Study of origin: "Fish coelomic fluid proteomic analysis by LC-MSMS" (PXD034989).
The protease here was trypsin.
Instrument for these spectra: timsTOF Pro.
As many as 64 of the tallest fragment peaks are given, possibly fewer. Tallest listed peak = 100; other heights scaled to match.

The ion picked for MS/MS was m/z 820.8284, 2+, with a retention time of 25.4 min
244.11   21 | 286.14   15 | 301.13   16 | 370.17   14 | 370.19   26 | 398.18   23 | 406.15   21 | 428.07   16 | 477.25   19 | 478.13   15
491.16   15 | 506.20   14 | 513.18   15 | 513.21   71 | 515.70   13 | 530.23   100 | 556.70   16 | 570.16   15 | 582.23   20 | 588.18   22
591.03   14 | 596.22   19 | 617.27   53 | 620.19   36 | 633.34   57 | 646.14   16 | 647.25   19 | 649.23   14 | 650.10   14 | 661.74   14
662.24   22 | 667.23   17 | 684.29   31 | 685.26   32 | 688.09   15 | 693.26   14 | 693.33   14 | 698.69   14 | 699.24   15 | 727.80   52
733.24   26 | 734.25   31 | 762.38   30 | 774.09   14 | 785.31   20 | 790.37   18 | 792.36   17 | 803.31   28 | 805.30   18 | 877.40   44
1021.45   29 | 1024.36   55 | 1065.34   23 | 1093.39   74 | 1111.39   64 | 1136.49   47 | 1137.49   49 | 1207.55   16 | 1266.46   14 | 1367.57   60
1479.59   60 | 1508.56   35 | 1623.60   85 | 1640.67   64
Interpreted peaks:
EGV internal	286.14
y4+	477.25
b6+	620.19
y6+	633.34
y13++	684.29
y7+	762.38
y15++	785.31
y8+	877.40
y10+	1021.45
b11+	1065.34
y11+	1136.49
y11+ M+1	1137.49
y13+	1367.57
Ranked matches:
1) ASDC[Carbamidomethyl]ADGSDEGVGC[Carbamidomethyl]LK (confidence 0.99)
Formula: C62H101N19O29S2 | Share of listed intensity explained: 24% | Bond coverage: 9 of 15